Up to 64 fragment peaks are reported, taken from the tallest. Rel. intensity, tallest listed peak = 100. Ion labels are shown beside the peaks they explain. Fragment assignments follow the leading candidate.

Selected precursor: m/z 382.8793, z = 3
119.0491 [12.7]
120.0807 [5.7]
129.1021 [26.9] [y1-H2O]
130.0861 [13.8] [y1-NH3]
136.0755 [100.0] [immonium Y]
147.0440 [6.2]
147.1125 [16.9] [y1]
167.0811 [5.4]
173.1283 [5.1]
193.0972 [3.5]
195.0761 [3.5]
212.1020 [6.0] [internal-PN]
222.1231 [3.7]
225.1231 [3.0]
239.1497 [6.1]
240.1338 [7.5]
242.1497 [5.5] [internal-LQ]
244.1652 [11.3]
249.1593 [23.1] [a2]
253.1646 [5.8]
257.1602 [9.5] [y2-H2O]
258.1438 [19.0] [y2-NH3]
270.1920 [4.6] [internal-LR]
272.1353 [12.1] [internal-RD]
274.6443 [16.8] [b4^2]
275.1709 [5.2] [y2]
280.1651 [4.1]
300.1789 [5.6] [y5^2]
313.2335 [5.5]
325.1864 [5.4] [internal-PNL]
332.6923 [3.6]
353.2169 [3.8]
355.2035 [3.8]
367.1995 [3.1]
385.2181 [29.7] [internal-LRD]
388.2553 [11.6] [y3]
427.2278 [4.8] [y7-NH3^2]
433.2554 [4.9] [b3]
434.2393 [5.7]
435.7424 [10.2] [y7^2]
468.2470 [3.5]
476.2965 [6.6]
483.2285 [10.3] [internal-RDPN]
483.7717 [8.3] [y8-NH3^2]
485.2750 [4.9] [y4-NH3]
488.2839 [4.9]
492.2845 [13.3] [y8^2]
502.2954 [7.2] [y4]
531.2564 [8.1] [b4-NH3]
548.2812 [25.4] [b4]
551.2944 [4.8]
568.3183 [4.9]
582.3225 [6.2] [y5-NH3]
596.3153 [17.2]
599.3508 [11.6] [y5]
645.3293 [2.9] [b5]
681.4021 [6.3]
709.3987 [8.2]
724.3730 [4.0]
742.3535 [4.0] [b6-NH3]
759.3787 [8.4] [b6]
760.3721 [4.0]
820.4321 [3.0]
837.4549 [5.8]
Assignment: YLRDPNLQK
Conf.: firm, 99%
Runners-up: nothing close
Calculated mass: 1145.6193 Da
Protein: Acyl-coenzyme A thioesterase 8 (ACOT8, O14734)
Neutral mass: 1145.616 Da

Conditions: Sample: Homo sapiens. The experiment used HCD for fragmentation.